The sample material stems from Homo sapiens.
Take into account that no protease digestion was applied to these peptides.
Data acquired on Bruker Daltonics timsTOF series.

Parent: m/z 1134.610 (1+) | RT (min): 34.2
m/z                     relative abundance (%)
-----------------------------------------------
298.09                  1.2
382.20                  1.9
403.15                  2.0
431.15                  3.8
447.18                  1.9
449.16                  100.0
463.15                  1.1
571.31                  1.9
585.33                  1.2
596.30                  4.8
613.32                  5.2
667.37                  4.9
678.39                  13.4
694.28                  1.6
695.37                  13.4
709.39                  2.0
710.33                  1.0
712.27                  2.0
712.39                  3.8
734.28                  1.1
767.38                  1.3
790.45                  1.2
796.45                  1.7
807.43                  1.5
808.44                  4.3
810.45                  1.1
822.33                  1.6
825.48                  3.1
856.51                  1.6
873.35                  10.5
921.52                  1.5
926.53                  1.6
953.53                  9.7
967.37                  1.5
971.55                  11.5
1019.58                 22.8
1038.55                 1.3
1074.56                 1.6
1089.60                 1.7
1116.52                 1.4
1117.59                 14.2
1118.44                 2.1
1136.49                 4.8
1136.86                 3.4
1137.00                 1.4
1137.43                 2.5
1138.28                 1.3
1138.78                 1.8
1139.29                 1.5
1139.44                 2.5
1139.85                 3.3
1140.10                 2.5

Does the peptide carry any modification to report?
None to report.

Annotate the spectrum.
a5 at 585.33; b5-NH3 at 596.30; b5 at 613.32; y5 at 678.39; b6-NH3 at 695.37; b6 at 712.39; y6 at 807.43; b7-NH3 at 808.44; b7 at 825.48; b8 at 953.53; y8 at 1019.58; p-NH3 at 1117.59

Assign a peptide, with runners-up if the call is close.
DVIERVIQY - 0.99

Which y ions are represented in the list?
y5, y6 and y8.

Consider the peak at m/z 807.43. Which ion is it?
Assignment for m/z 807.43: y6, i.e. the last 6 residues (ERVIQY), charge 1+.

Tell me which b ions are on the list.
b5, b6, b7 and b8.

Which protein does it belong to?
Nipped-B-like protein (NIPBL, Q6KC79), residues 1331 to 1339.